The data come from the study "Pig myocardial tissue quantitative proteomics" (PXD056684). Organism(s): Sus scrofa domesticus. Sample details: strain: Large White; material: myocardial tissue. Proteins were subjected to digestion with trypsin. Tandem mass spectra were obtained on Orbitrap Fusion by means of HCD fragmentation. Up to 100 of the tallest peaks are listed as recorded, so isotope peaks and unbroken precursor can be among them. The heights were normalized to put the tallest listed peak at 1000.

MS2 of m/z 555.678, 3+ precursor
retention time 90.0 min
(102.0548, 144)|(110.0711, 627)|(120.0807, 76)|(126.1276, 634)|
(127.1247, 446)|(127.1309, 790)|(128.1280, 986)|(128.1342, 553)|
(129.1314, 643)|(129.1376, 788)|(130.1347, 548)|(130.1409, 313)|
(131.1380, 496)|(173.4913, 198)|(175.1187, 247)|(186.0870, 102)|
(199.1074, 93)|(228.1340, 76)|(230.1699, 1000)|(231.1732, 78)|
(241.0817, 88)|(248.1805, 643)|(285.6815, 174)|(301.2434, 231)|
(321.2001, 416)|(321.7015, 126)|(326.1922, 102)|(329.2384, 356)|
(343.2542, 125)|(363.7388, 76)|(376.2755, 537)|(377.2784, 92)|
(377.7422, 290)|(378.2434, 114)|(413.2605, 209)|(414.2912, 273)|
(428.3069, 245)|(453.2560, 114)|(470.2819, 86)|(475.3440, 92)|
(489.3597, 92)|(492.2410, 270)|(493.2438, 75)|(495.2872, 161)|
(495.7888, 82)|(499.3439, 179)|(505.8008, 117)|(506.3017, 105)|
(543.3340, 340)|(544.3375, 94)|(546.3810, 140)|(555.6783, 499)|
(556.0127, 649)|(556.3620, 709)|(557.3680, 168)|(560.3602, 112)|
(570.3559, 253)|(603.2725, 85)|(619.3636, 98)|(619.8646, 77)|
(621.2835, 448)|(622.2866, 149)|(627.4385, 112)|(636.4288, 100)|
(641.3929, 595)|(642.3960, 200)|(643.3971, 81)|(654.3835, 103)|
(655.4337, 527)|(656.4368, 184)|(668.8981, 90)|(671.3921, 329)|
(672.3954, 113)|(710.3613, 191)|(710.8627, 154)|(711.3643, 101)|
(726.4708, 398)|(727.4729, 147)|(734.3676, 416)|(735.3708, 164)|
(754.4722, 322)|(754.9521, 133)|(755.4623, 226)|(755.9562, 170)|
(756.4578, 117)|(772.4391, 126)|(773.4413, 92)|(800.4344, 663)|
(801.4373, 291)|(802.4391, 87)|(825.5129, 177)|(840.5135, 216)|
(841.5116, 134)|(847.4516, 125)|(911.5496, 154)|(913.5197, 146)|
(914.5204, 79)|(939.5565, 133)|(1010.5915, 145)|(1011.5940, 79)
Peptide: (tmt)-VVAGVANALAH(cam)K(tmt)
Reliability: good, 90%
Alternative assignments: none found
Bonds covered: 10 of 11 | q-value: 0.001 | Precursor neutral mass: 1664.012 Da | Order not fixed by the main ion series: G4-V5
Marked peaks:
* 110.0711 = immonium H
* 126.1276 = reporter ion
* 127.1247 = reporter ion
* 127.1309 = reporter ion
* 128.1280 = reporter ion
* 128.1342 = reporter ion
* 129.1314 = reporter ion
* 129.1376 = reporter ion
* 130.1347 = reporter ion
* 130.1409 = reporter ion
* 131.1380 = reporter ion
* 186.0870 = int. AN
* 228.1340 = int. VAG
* 230.1699 = whole tag
* 231.1732 = whole tag 13C
* 285.6815 = y2^2
* 301.2434 = a1
* 321.2001 = y3^2
* 321.7015 = y3^2 13C
* 329.2384 = b1
* 376.2755 = y1
* 377.2784 = y1 13C
* 377.7422 = y4^2
* 378.2434 = y4^2 13C
* 413.2605 = y5^2
* 428.3069 = b2
* 470.2819 = y6^2
* 499.3439 = b3
* 505.8008 = y7^2
* 506.3017 = y7^2 13C
* 555.6783 = precursor^3
* 556.0127 = precursor^3 13C
* 570.3559 = y2
* 619.3636 = y10^2
* 619.8646 = y10^2 13C
* 627.4385 = a5
* 641.3929 = y3
* 642.3960 = y3 13C
* 643.3971 = y3 13C2
* 655.4337 = b5
* 656.4368 = b5 13C
* 668.8981 = y11^2
* 726.4708 = b6
* 727.4729 = b6 13C
* 754.4722 = y4
* 825.5129 = y5
* 840.5135 = b7
* 841.5116 = b7 13C
* 911.5496 = b8
* 939.5565 = y6
* 1010.5915 = y7
* 1011.5940 = y7 13C